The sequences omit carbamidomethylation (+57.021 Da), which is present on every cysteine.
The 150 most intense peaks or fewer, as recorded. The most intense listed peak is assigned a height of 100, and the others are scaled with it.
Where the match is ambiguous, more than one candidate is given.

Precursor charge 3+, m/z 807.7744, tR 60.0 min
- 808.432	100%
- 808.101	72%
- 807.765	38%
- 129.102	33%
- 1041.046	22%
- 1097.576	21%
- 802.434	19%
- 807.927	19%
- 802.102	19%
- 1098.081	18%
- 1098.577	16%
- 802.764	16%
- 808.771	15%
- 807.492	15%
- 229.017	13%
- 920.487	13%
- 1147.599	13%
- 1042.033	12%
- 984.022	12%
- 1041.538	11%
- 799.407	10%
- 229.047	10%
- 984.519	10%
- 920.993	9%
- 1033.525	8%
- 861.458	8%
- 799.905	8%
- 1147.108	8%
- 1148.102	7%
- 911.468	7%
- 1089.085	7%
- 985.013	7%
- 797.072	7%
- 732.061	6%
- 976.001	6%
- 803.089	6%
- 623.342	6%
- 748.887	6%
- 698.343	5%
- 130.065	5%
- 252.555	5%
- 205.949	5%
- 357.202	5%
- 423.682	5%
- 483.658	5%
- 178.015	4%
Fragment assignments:
861.458 y7
623.342 y10++
748.887 y12++
799.407 y13++
984.022 y16++
1041.046 y17++
1097.576 y18++
1147.108 y19++
911.468 y15-NH3++
1089.085 y18-NH3++
802.102 prec-NH3+++
799.905 y13++ isotope
802.434 prec-NH3+++ isotope
802.764 prec-NH3+++ 2nd isotope
984.519 y16++ isotope
985.013 y16++ 2nd isotope
1041.538 y17++ isotope
1042.033 y17++ 2nd isotope
1098.081 y18++ isotope
1098.577 y18++ 2nd isotope
Putative IDs:
* KVLNQQLTNHIRDTLPNFRN [0.90]
Calculated monoisotopic mass: 2420.3037 Da
Mass error: -1.0 ppm
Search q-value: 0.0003
Protein match: Dynamin-3 (DNM3, Q9UQ16)
Residues: 279-298
Precursor neutral mass: 2420.301 Da
Residues the ladder does not order: Q5-L7, N9-H10, I11-D13, T14-N20

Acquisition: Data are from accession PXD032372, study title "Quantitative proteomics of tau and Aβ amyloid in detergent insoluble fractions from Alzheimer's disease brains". Source organism: Homo sapiens. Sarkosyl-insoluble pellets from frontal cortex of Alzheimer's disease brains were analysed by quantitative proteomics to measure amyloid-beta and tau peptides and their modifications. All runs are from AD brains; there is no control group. Recorded for this sample: material: frontal cortex; clinical group: Alzheimer's disease. Cleavage enzyme: Lys-N. Fragmentation: HCD; instrument: Orbitrap Eclipse.